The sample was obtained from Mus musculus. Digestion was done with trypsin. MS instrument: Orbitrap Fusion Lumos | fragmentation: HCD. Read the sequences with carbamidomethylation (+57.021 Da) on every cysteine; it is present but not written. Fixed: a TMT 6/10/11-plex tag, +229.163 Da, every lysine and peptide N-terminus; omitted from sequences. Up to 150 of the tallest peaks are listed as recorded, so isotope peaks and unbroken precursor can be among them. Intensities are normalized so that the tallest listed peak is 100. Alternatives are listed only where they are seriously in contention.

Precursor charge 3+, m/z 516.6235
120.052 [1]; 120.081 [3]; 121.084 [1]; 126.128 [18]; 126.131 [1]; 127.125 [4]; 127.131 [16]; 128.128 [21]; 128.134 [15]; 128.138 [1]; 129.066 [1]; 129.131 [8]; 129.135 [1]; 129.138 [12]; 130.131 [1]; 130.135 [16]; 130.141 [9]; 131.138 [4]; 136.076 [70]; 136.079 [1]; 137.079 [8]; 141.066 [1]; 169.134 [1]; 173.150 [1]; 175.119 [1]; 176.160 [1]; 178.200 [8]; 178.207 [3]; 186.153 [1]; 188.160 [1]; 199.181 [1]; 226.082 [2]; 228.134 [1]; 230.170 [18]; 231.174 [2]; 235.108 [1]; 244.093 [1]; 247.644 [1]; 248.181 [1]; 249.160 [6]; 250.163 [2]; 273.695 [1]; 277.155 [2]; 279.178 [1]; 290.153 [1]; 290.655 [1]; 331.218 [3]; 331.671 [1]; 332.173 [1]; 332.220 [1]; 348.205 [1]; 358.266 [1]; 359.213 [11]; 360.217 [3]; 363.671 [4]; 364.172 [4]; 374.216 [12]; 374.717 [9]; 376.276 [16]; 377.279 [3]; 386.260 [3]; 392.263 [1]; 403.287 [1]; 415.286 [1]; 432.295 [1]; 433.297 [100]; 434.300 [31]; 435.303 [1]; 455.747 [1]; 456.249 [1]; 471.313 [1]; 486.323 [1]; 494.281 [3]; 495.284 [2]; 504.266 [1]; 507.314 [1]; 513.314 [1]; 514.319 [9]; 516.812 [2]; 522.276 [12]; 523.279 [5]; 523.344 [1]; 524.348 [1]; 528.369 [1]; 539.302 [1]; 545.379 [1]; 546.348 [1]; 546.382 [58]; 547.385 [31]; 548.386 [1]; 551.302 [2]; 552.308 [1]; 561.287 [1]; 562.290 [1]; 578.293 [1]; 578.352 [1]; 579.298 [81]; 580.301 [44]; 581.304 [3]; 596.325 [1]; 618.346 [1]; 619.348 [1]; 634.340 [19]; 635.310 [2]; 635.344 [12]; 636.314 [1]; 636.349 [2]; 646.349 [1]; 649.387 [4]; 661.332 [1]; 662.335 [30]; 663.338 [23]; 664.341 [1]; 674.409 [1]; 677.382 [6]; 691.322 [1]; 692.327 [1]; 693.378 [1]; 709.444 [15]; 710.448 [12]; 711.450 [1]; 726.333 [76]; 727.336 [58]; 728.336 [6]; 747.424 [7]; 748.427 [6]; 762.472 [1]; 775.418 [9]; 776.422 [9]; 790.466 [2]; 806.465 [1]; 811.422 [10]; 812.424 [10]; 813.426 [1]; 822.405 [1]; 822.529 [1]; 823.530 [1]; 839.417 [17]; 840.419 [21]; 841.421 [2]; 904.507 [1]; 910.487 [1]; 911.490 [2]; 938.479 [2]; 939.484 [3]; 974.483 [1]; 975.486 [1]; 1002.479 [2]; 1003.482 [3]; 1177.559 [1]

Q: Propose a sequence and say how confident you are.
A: EYGM[Oxidation]IYLGK - almost certain

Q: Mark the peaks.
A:
mz,ion
433.297,y2
579.298,b3
726.333,b4
136.076,imm(Y)
546.382,y3
727.336,b4 M+1
580.301,b3 M+1
547.385,y3 M+1
434.300,y2 M+1
662.335,b4-CH4SO
663.338,b4-CH4SO M+1
128.128,reporter ion
230.170,tag ion
126.128,reporter ion
839.417,b5
130.135,reporter ion
376.276,y1
127.131,reporter ion
128.134,reporter ion
709.444,y4
710.448,y4 M+1
129.138,reporter ion
522.276,b2
359.213,b1
811.422,a5
130.141,reporter ion
775.418,b5-CH4SO
137.079,imm(Y) M+1
129.131,reporter ion
249.160,internal IY-CO
728.336,b4 M+2
523.279,b2 M+1
131.138,reporter ion
127.125,reporter ion
377.279,y1 M+1
494.281,a2
331.218,a1
360.217,b1 M+1
581.304,b3 M+2
277.155,internal IY
495.284,a2 M+1
250.163,internal IY-CO M+1
231.174,tag ion M+1
938.479,b6-CH4SO
551.302,a3
1002.479,b6
435.303,y2 M+2
548.386,y3 M+2
974.483,a6
975.486,a6 M+1
822.529,y5
823.530,y5 M+1
664.341,b4-CH4SO M+2
332.220,a1 M+1
504.266,b2-H2O
130.131,reporter ion
358.266,y1-H2O
561.287,b3-H2O
711.450,y4 M+2
528.369,y3-H2O
415.286,y2-H2O
128.138,reporter ion
273.695,y3++
126.131,reporter ion
129.135,reporter ion

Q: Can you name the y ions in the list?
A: y1, y2, y3, y4 and y5.

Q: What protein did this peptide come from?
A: Staphylococcal nuclease domain-containing protein 1 (Snd1, Q78PY7), residues 108 to 116.

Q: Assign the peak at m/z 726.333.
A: The peak at m/z 726.333 is the ion b4, which here means the first 4 residues (EYGM), charge 1+.

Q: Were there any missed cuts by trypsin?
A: Count: 0.